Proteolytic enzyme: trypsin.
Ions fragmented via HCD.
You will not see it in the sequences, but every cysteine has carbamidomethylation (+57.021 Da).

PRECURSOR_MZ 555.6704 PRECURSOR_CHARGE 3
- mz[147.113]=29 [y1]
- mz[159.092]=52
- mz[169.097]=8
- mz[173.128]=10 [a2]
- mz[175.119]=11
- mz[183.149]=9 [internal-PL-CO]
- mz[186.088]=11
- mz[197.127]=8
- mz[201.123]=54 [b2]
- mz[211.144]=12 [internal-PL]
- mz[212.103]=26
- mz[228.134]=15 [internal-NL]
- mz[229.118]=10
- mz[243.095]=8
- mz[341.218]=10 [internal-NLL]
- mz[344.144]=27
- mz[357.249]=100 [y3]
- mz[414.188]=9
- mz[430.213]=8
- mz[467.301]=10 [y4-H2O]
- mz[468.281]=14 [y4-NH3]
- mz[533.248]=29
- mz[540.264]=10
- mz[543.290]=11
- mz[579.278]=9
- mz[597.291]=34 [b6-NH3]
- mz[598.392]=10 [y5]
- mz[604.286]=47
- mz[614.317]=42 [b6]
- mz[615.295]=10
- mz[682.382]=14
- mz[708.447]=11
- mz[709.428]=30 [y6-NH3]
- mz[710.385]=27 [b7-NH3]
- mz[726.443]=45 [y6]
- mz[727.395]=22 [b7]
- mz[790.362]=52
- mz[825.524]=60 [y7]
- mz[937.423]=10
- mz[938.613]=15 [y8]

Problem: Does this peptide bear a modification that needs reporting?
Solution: None.

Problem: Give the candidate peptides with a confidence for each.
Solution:
1. ISGLENLLVQLQPLK [high]